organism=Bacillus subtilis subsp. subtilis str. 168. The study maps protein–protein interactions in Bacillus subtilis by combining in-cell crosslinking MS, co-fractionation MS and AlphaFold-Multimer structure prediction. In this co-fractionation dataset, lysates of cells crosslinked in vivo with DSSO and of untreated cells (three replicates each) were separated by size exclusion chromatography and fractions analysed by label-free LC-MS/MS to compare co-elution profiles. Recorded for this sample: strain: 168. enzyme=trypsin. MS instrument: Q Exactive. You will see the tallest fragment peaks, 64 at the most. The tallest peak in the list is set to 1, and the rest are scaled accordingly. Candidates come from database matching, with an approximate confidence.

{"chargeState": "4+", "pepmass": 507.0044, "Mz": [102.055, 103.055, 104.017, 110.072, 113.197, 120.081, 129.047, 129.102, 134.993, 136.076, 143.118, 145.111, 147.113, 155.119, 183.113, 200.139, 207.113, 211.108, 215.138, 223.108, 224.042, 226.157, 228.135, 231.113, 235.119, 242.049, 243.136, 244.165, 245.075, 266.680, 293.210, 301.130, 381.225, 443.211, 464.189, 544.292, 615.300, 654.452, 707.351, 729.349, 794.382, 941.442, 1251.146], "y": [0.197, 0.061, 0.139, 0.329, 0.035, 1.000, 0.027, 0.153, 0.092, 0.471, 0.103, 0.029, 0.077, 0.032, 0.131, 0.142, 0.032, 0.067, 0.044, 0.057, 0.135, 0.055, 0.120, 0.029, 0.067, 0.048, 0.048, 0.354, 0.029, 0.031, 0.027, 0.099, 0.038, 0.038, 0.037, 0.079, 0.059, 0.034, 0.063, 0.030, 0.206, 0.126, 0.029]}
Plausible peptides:
  INLEKDEIEFSYYHPK (99%)
Modifications: none; Calculated mass: 2023.9891 Da; Error: -0.3 ppm; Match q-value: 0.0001; Order taken from the database: I1-N2, L3-F10
Ions assigned:
147.113 → y(1)
244.165 → y(2)
381.225 → y(3)
544.292 → y(4)
707.351 → y(5)
794.382 → y(6)
228.135 → b(2)
129.102 → y(1)-H2O
226.157 → y(2)-H2O
211.108 → b(2)-NH3
200.139 → a(2)
215.138 → int LE-CO
235.119 → int HP
243.136 → int LE
245.075 → int DE
301.130 → int YH
464.189 → int YYH
102.055 → immonium E
110.072 → immonium H
120.081 → immonium F
136.076 → immonium Y